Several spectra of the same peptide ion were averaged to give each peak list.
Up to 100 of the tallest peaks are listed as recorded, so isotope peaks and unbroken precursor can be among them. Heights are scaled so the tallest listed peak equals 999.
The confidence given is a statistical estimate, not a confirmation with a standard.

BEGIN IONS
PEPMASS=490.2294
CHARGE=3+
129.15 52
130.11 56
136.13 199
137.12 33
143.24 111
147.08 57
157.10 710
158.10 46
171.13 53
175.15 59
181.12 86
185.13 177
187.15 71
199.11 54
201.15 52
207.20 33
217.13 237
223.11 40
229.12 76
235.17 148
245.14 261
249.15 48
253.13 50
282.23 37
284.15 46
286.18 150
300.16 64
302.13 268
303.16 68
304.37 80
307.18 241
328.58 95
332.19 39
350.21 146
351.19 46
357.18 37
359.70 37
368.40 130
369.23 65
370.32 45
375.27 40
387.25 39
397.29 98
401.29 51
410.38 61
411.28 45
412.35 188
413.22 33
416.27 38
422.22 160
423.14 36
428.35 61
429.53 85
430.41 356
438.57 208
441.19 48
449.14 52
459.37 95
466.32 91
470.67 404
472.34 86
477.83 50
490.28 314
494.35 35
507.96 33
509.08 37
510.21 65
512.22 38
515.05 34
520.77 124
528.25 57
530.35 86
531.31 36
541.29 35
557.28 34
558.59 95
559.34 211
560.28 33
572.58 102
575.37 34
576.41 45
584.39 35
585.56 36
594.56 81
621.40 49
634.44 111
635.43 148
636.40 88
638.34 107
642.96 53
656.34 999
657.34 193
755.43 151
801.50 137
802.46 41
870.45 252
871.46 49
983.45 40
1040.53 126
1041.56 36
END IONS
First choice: ALDEGLDVPHDC[+57.0215]K
Chance of being right: 0.99
Alternative assignments: -
PTMs: carbamidomethylation on C12
Monoisotopic mass: 1467.6664 Da
Intensity explained: 37%
Order not shown by the fragments: A1-L2, D3-E4
Interpreted peaks:
- 129.15: y(1)-H2O
- 130.11: y(1)-NH3
- 147.08: y(1)
- 157.10: a(2)
- 185.13: b(2)
- 282.23: b(3)-H2O
- 307.18: y(2)
- 328.58: y(8)^3 or y(5)^2
- 422.22: y(3)
- 423.14: y(3) iso1
- 520.77: y(9)^2
- 541.29: y(4)-H2O
- 559.34: y(4)
- 560.28: y(4) iso1
- 638.34: y(5)-H2O
- 642.96: y(11)^2
- 656.34: y(5)
- 657.34: y(5) iso1
- 755.43: y(6)
- 870.45: y(7)
- 871.46: y(7) iso1
- 983.45: y(8)
- 1040.53: y(9)
- 1041.56: y(9) iso1

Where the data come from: Species sampled: Zea mays. Fragmentation used: HCD. Low-resolution MS/MS; allow 0.5 m/z on fragment masses.